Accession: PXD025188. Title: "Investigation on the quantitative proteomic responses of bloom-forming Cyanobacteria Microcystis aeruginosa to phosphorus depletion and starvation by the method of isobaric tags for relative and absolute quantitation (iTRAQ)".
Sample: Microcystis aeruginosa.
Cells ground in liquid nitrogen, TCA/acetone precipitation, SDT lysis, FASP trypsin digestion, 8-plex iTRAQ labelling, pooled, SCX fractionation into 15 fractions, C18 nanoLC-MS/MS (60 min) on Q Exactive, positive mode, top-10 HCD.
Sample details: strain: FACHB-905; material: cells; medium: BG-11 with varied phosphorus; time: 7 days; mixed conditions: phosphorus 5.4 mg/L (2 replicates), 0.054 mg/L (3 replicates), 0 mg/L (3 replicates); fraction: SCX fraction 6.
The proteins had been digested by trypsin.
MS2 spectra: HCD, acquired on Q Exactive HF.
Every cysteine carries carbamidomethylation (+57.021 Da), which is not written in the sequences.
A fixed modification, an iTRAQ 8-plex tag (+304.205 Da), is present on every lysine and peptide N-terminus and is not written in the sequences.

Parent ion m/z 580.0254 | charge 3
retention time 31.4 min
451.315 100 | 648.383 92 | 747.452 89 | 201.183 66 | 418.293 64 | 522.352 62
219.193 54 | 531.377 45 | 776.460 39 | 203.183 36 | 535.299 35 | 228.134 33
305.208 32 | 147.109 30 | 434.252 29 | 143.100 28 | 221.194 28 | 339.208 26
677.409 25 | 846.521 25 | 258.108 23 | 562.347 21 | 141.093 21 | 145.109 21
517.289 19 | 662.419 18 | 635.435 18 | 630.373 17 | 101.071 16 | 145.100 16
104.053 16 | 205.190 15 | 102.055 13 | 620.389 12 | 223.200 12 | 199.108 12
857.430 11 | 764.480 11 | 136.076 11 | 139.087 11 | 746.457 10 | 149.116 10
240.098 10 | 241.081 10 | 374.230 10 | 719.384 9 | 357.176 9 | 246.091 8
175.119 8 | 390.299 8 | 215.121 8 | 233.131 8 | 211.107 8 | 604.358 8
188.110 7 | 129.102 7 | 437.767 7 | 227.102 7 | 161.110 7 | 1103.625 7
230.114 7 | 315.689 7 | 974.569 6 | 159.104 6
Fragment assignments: y1 +K (451.32); y2 +A (522.35); y3 +L (635.44); y4 +E (764.48); b1 +E (434.25); b2 +T (535.30); b3 +L (648.38); b4 +V (747.45); b5 +V (846.52); b6 +Q (974.57); b7 +E (1103.63); y4-NH3 2+ (374.23); y5-H2O 2+ (437.77); b2-H2O (517.29); b3-H2O (630.37); a3 (620.39); VQE internal (357.18); Imm-Q (101.07); Imm-E (102.06); whole tag (305.21)
Putative IDs: {"ETLVVQELAK": 0.90}
Formula: C64[13C]14H136N18[15N]2O23 | Theoretical neutral mass: 1737.0498 Da | Error: +2.6 ppm | From protein: Trigger factor (tig, B0JL93) | Position in protein: 364-373 | Protein's organism: Microcystis aeruginosa | Precursor neutral mass: 1737.054 Da | Order not fixed by the main ion series: none